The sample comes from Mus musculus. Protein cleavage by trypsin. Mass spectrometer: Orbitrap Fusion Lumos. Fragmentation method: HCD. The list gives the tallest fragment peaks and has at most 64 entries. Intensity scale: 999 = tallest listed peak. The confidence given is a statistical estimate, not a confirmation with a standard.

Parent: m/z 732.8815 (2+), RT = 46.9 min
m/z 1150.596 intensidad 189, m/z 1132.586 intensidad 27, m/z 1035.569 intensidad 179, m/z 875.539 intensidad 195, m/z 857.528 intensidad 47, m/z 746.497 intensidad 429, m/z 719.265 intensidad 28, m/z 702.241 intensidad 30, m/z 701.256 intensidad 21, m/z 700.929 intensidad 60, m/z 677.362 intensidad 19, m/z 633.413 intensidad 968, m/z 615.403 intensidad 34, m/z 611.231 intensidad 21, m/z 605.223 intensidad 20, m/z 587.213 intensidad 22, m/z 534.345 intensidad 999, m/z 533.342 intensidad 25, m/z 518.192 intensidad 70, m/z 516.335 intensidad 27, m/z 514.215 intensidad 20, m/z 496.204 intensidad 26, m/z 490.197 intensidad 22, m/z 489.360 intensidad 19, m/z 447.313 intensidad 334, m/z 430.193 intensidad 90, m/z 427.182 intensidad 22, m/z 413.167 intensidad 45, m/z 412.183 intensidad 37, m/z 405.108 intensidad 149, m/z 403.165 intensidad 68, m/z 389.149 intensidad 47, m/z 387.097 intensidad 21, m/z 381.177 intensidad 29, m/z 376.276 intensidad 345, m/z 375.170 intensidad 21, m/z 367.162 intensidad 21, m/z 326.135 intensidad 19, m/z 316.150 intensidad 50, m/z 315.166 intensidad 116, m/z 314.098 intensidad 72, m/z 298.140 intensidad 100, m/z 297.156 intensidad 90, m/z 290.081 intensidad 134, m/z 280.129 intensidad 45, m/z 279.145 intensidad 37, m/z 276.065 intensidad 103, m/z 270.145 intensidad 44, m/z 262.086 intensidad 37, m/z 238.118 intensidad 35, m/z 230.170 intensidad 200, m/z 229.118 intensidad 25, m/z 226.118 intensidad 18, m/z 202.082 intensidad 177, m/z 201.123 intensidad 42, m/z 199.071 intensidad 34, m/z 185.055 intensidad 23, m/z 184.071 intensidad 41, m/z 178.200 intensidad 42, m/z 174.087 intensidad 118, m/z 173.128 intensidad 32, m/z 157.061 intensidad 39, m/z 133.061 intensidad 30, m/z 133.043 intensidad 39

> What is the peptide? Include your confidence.
NSLDC(+57.02)EIVSAK(+229.16) - 0.99

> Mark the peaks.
{"imm(C(cam))": 133.043, "SL-CO internal": 173.128, "a2": 174.087, "b2-H2O": 184.071, "b2-NH3": 185.055, "SL internal": 201.123, "b2": 202.082, "LD internal": 229.118, "whole tag": 230.170, "C(+57.02)E-CO internal": 262.086, "DC(+57.02) internal": 276.065, "C(+57.02)E internal": 290.081, "b3-H2O": 297.156, "b3-NH3": 298.140, "b3": 315.166, "SLD internal": 316.150, "y1": 376.276, "DC(+57.02)E-H2O internal": 387.097, "LDC(+57.02) internal": 389.149, "C(+57.02)EI internal": 403.165, "DC(+57.02)E internal": 405.108, "b4-H2O": 412.183, "b4-NH3": 413.167, "b4": 430.193, "y2": 447.313, "y3-H2O": 516.335, "LDC(+57.02)E internal": 518.192, "y3": 534.345, "y4-H2O": 615.403, "y4": 633.413, "b6-H2O": 701.256, "b6-NH3": 702.241, "b6": 719.265, "y5": 746.497, "y6-H2O": 857.528, "y6": 875.539, "y7": 1035.569, "y8-H2O": 1132.586, "y8": 1150.596}

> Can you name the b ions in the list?
b2, b3, b4 and b6.

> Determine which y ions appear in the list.
y1, y2, y3, y4, y5, y6, y7 and y8.